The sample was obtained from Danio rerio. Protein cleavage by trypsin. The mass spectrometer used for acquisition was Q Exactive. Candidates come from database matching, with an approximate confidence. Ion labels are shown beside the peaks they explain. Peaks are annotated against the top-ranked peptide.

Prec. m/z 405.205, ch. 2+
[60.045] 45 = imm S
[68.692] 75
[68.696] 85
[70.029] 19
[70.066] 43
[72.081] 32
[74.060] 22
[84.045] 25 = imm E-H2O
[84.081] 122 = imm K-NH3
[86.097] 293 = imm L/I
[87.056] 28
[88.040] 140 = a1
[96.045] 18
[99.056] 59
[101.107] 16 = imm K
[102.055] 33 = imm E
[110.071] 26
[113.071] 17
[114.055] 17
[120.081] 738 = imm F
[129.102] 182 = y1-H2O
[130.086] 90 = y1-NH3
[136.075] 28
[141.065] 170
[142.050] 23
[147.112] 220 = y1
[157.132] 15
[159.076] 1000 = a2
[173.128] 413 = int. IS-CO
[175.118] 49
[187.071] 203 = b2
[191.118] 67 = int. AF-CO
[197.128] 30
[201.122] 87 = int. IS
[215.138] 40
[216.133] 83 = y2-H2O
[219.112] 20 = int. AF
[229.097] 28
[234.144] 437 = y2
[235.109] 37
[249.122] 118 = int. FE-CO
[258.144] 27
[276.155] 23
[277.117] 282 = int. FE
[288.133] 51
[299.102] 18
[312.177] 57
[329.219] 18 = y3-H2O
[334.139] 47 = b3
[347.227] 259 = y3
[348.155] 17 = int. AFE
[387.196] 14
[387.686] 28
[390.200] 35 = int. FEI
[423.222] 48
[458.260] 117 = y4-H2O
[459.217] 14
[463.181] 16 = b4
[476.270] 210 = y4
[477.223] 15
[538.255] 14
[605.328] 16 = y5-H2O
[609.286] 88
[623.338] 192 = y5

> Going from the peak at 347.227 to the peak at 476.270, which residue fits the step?
The spacing of 129.043 matches glutamate (E), whose residue mass is 129.043.

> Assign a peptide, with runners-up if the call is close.
DAFEISK
ID confidence: almost certain, 99%
Other contenders: none close

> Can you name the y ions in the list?
y1, y2, y3, y4 and y5.

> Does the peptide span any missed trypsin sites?
None.